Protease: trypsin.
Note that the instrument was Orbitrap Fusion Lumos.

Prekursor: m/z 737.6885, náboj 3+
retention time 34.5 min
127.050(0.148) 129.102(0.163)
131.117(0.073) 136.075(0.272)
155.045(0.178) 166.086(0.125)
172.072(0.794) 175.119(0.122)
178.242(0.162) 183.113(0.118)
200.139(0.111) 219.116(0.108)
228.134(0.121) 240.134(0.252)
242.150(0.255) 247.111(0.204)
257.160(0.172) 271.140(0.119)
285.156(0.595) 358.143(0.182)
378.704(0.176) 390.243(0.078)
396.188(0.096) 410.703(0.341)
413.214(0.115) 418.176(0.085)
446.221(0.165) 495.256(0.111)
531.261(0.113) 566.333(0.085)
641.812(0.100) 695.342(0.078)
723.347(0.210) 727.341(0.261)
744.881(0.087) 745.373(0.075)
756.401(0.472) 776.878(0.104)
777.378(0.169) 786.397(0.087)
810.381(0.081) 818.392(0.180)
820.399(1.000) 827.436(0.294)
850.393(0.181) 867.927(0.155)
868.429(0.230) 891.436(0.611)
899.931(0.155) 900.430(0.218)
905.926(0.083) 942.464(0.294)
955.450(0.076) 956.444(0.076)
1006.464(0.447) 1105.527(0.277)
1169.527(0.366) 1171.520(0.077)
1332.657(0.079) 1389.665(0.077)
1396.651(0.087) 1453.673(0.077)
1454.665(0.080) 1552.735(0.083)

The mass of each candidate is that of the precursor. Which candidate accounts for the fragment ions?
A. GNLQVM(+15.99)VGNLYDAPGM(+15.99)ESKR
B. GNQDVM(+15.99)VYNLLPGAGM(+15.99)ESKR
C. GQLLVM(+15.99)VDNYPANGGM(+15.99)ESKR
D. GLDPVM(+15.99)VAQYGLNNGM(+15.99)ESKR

A
b and y ion matches: 20 for A, 4 for B, 3 for C and 3 for D.

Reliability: 0.99
Marked peaks: 820.399 y7, 172.072 b2, 891.436 y8, 285.156 b3, 756.401 y7-CH4SO, 1006.464 y9, 1169.527 y10, 410.703 y7^2, 942.464 y9-CH4SO, 827.436 y8-CH4SO, 1105.527 y10-CH4SO, 136.075 imm Y, 727.341 y13^2, 242.150 internal LQ, 868.429 y16-CH4SO^2 iso1, 900.430 y16^2 iso1, 723.347 y6, 247.111 internal VM(+15.99), 850.393 y15^2, 818.392 y15-CH4SO^2, 155.045 b2-NH3, 378.704 y7-CH4SO^2, 257.160 a3, 777.378 y14^2 iso1, 446.221 y8^2, 899.931 y16^2, 867.927 y16-CH4SO^2, 175.119 y1, 228.134 internal NL, 271.140 internal VGN, 413.214 b4, 495.256 b5-NH3, 200.139 internal NL-CO, 219.116 internal VM(+15.99)-CO, 776.878 y14^2, 641.812 y11^2, 396.188 b4-NH3, 744.881 y14-CH4SO^2, 1396.651 y12, 418.176 internal M(+15.99)VGN, 1552.735 y14, 1454.665 y13 iso1, 1332.657 y12-CH4SO, 695.342 y13-CH4SO^2, 390.243 y3, 1453.673 y13, 955.450 y17-NH3^2